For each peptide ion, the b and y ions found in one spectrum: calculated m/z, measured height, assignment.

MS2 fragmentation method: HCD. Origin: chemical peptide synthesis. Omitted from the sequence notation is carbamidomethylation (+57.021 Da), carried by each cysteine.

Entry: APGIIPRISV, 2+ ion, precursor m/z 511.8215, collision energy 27
	118.086, 21 "y1"
	169.097, 126 "b2"
	205.118, 24 "y2"
	226.119, 108 "b3"
	339.203, 187 "b4"
	342.724, 14 "y6^2"
	409.766, 14 "b8^2"
	452.287, 117 "b5"
	453.282, 36 "b9^2"
	474.303, 12 "y4"
	476.303, 999 "y9^2"
	571.356, 590 "y5"
	684.440, 534 "y6"
	797.524, 102 "y7"
	818.525, 9 "b8"
	854.546, 545 "y8"
	951.599, 36 "y9"